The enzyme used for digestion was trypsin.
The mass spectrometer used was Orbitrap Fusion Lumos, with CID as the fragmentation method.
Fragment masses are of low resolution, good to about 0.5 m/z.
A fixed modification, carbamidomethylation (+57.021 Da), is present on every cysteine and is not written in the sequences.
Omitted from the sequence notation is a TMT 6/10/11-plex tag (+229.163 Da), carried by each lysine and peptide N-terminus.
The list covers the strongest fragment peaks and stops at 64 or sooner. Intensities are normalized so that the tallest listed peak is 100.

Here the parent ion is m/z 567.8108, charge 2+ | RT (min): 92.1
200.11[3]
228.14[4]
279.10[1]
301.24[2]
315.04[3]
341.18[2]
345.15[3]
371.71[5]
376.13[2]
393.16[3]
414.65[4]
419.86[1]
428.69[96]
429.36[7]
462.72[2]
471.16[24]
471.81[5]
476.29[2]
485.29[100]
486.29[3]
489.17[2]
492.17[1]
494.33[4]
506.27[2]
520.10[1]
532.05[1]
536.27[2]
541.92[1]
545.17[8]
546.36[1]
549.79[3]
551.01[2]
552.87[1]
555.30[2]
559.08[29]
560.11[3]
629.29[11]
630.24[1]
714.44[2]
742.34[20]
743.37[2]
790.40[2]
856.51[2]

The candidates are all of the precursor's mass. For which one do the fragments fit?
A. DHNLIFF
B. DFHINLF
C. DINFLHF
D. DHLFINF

Choose B, DFHINLF.

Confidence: firm
Peak annotations: 279.10 [y2] | 345.15 [b1] | 371.71 [b4++] | 393.16 [y3] | 428.69 [b5++] | 485.29 [b6++] | 506.27 [y4] | 559.08 [parent-H2O++] | 629.29 [b3] | 630.24 [b3 isotope] | 742.34 [b4] | 743.37 [b4 isotope] | 856.51 [b5]